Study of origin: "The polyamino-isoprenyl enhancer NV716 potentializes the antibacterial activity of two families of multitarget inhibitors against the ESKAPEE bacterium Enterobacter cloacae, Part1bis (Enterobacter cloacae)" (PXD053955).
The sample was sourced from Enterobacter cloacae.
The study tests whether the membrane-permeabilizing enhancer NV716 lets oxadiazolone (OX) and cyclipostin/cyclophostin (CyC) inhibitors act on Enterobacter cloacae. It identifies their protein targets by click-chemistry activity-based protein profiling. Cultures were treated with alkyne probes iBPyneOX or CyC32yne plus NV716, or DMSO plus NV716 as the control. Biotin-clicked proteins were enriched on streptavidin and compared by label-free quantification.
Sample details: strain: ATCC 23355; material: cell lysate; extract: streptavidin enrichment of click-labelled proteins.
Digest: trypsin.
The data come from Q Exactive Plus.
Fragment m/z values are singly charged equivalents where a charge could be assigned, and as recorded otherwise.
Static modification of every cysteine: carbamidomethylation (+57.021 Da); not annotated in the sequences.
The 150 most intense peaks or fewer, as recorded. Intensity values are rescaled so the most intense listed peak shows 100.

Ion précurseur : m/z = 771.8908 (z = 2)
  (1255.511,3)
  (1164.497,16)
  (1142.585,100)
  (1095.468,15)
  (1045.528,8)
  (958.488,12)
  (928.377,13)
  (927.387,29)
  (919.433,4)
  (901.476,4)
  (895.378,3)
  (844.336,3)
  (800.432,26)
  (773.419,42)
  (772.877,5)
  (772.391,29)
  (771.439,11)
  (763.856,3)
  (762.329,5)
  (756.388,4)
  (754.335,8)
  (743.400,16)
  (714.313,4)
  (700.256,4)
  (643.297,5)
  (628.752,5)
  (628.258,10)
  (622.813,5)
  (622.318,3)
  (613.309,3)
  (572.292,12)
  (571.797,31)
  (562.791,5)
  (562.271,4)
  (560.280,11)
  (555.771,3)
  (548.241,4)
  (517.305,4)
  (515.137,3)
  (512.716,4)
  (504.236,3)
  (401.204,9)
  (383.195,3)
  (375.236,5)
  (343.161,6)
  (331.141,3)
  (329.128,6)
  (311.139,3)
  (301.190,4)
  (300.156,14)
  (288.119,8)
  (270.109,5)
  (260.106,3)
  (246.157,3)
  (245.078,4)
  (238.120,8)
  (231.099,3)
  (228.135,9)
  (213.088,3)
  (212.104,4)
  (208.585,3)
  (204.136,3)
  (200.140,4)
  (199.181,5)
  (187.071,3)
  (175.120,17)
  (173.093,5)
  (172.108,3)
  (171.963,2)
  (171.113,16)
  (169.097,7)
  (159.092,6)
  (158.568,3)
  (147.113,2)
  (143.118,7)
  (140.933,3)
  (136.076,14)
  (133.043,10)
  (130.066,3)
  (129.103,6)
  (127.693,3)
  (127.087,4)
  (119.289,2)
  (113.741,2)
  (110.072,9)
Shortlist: {"IGETPSGTGPEAALSR": 0.99}
Formula: C64H107N19O25 | Error: -1.0 ppm | Intensity explained: 43% | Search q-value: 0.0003 | Organism: Enterobacter cloacae | Observed mass: 1541.767 Da | Order not fixed by the main ion series: I1-G2, P10-E11, L14-S15
Assigned peaks:
ion	m/z
y12	1142.59
y12++	571.80
y8	800.43
y1	175.12
y7	743.40
b2	171.11
b3	300.16
y10	958.49
b4	401.20
internal GET	288.12
y11	1045.53
a2	143.12
internal TPSG	343.16
y12-H2O++	562.79
internal GET-H2O	270.11
y3	375.24
y9	901.48
y5	517.31
b4-H2O	383.20
internal ET-H2O	213.09
internal GE	187.07
y13++	622.32
y13-H2O++	613.31
internal ET	231.10